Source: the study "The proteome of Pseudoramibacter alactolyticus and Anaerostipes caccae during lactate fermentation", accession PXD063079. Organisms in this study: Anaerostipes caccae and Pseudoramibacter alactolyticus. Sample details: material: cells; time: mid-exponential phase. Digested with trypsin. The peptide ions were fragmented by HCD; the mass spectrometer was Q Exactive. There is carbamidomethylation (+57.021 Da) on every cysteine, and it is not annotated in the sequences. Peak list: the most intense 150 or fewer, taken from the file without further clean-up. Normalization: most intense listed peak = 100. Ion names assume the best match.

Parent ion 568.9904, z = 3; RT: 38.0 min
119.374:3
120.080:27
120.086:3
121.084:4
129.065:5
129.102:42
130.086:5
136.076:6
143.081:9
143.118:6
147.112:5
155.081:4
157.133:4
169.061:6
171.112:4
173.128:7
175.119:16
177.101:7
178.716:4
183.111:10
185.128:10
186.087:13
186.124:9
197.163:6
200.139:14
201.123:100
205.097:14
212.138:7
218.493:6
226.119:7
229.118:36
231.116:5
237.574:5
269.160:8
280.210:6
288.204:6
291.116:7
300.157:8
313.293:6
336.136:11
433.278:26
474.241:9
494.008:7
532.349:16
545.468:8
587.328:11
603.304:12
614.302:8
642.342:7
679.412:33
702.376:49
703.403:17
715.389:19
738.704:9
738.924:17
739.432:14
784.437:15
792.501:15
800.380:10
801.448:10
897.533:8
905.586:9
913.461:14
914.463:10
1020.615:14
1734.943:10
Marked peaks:
mz,ion
201.123,a2+
129.102,y1-H2O+
229.118,b2+
679.412,y6+
120.080,imm. F
433.278,y4+
703.403,y13++
738.924,y14++
532.349,y5+
792.501,y7+
1020.615,y9+
739.432,y14++ 13C
913.461,b9+
800.380,b8+
914.463,b9+ 13C
185.128,internal LA
186.124,internal GK
905.586,y8+
143.081,internal AA
300.157,b3+
147.112,y1+
130.086,y1-NH3+
157.133,internal LA-CO
121.084,imm. F 13C
Best hit: DLAAEGKDILFVGTKK - high, 99%
PTMs: none; Error: +2.1 ppm; Matched intensity: 54%; Bond coverage: 9 of 15; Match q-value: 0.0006; From protein: Small ribosomal subunit protein uS2 (rpsB, E6MFE3); Species: Pseudoramibacter alactolyticus